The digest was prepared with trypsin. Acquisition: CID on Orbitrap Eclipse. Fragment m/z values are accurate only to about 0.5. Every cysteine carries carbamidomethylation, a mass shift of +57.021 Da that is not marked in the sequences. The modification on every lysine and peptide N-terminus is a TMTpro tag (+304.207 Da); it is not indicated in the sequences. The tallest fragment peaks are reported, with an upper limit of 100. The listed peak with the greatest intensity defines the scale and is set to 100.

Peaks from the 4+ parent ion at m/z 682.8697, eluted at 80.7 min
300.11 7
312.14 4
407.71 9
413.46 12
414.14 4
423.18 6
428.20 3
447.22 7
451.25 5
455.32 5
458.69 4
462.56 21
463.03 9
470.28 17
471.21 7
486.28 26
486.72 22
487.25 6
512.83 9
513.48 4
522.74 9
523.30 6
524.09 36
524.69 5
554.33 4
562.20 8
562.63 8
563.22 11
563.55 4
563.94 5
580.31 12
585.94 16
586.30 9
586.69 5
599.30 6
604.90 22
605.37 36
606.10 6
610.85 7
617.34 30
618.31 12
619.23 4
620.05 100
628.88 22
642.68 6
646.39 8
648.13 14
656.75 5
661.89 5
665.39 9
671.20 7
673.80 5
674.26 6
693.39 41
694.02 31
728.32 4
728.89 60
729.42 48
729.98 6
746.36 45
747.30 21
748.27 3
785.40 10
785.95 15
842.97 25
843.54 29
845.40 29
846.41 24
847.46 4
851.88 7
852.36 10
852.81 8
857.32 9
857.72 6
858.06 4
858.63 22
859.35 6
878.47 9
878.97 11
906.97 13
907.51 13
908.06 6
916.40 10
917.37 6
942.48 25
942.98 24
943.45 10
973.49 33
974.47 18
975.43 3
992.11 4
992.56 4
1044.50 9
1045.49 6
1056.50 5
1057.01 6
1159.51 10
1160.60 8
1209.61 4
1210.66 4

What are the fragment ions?
  312.14 y(2) +HR
  470.28 y(4) +GT
  617.34 y(5) +F
  746.36 y(6) +E
  845.40 y(7) +V
  423.18 y(7)++
  916.40 y(8) +A
  973.49 y(9) +G
  1044.50 y(10) +A
  522.74 y(10)++
  1159.51 y(11) +D
  580.31 y(11)++
  455.32 b(3)++ +GKD
  512.83 b(4)++ +D
  620.05 b(6)++ +TL
  693.39 b(7)++ +F
  728.89 b(8)++ +A
  785.40 b(9)++ +L
  842.97 b(10)++ +D
  878.97 b(11)++ +A
  906.97 b(12)++ +G
  942.48 b(13)++ +A
  992.11 b(14)++ +V
  599.30 y(5)-H2O
  728.32 y(6)-H2O
  471.21 y(4) isotope
  618.31 y(5) isotope
  747.30 y(6) isotope
  917.37 y(8) isotope
  974.47 y(9) isotope
  1045.49 y(10) isotope
  1160.60 y(11) isotope

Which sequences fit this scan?
GKDDTLFALDAGAVEFGTHR, probability 99%

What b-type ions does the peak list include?
b3, b4, b6, b7, b8, b9, b10, b11, b12, b13 and b14.

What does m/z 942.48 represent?
m/z: 942.48 | Ion: b(13)++ | Description: the first 13 residues (GKDDTLFALDAGA), charge 2+

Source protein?
Large ribosomal subunit protein bL27 (rpmA, A0A291Q7G5), residues 54 to 73.